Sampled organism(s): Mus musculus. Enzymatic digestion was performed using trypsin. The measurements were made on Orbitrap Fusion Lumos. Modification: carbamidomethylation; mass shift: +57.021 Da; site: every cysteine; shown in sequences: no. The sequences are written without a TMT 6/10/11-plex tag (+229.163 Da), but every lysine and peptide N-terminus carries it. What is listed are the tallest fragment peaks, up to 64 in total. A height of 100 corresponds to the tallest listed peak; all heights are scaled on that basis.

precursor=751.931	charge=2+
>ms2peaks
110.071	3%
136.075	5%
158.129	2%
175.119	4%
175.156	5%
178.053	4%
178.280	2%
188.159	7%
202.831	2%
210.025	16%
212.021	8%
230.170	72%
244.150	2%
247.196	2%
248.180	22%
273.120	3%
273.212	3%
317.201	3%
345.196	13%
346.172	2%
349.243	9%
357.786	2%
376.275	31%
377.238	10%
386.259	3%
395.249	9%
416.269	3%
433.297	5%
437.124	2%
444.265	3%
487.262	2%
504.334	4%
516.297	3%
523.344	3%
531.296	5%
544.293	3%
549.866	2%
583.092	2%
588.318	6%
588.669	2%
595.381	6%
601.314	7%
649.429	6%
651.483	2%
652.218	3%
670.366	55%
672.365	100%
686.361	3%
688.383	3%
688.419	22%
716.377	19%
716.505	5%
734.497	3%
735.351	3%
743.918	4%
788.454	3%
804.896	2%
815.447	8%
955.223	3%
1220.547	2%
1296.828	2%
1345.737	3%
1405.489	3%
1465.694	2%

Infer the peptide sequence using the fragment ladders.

The precursor sits at m/z 751.931 with charge 2+, so the neutral mass is 1501.847 Da.

y ions in order from the C-terminus, measured from water plus a proton (19.018):
y1 376.275: +357.257 = K(+229.16)
y2 433.297: +57.022 = G
y3 504.334: +71.037 = A
y5 688.419: +184.085 = a gap, perhaps P + S
From the last y ion up to MH+: 814.44 = residues not identified by this step

b series | from N-terminus | start H+ (1.007):
b1 345.196: +344.189 = D with the terminal +229.16
b2 444.265: +99.069 = V
b3 531.296: +87.031 = S
b4 588.318: +57.022 = G
b5 716.377: +128.059 = Q
b6 815.447: +99.070 = V

Sequence with mass gaps: DVSGQV<gap 184.085>AGK.

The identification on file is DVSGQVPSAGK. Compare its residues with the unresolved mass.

The gap of 184.085 is PS, calculated 184.085.
Whole peptide: calculated 1501.851 Da, measured 1501.847.

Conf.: 99%
Peak assignments:
376.275  y_1
433.297  y_2
504.334  y_3
688.419  y_5
345.196  b_1
444.265  b_2
531.296  b_3
588.318  b_4
716.377  b_5
815.447  b_6
317.201  a_1
416.269  a_2
688.383  a_5
273.120  int SGQ
230.170  intact tag